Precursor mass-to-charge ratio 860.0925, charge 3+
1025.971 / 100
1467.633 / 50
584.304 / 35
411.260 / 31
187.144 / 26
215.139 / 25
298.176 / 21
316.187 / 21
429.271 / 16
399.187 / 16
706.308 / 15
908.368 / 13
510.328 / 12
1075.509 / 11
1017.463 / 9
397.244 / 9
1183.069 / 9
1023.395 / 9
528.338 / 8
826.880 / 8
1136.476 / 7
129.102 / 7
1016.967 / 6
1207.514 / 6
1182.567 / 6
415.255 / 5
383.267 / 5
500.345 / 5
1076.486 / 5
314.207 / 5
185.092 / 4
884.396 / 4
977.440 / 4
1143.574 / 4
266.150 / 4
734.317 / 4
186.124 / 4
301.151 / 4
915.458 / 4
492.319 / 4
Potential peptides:
- TLTLVPSVDGKPYALDSDGNC(pam)WR (leaning, 70%)
- something else (doubtful, 30%)
Observed mass: 2577.256 Da
Ions assigned: 706.31 [y5], 908.37 [y7], 1023.40 [y8], 1136.48 [y9], 1207.51 [y10], 1467.63 [y12], 734.32 [y12(2+)], 826.88 [y14(2+)], 884.40 [y15(2+)], 977.44 [y17(2+)], 1025.97 [y18(2+)], 1075.51 [y19(2+)], 1182.57 [y21(2+)], 215.14 [b2], 316.19 [b3], 429.27 [b4], 528.34 [b5], 1016.97 [y18-H2O(2+)], 1017.46 [y18-NH3(2+)], 298.18 [b3-H2O], 411.26 [b4-H2O], 510.33 [b5-H2O], 187.14 [a2], 500.35 [a5], 185.09 [internal-PS], 186.12 [internal-GK], 301.15 [internal-DGK], 314.21 [internal-TLV], 397.24 [internal-LVPS], 399.19 [internal-PSVD], 584.30 [internal-PSVDGK], 1183.07 [y21(2+)+i]

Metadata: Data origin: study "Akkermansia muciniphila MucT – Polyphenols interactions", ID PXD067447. The analysed material came from Akkermansia muciniphila ATCC BAA-835. Conditions of this sample: strain: MucT (ATCC BAA-835); material: cells; medium: basal medium; treatment: vehicle control; time: 12 h. The digestion used trypsin. The measurements used Orbitrap Exploris 480 as the mass spectrometer and HCD for fragmentation.